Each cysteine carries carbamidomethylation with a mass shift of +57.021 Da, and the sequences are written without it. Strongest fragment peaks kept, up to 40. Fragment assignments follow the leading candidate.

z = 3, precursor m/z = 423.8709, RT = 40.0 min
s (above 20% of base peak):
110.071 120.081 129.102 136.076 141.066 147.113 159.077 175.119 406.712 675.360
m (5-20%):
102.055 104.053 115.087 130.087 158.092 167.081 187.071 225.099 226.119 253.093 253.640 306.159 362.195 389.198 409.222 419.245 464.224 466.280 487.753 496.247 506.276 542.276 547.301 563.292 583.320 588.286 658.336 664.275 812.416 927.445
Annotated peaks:
110.07,imm. H
175.12,y1
675.36,y5
406.71,y6++
159.08,a2
547.30,y4
253.09,int(DH)
812.42,y6
542.28,y9++
187.07,b2
927.45,y7
306.16,y2
104.05,imm. M
464.22,y7++
658.34,y5-NH3
225.10,int(DH-CO)
419.25,y3
158.09,y1-NH3
Top candidate: ADGVDHQQLMR (confidence 0.99)
Molecular formula: C51H84N18O18S
Calculated monoisotopic mass: 1268.5932 Da
Matched intensity: 46%
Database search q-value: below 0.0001
Order not shown by the fragments: A1-D2, G3-V4

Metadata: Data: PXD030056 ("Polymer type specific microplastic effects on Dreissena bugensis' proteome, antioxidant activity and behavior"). The sample is from Dreissena rostriformis bugensis. Digestive gland lysed in urea/thiourea/CHAPS buffer, sonicated, reduced, alkylated and trypsin-digested in solution; nano-LC on PepMap C18 (50 cm) with 170 min gradient; Q Exactive HF-X data-dependent acquisition, top 15. The sample: material: digestive gland. Proteolysis was carried out with trypsin. Run on Q Exactive HF-X.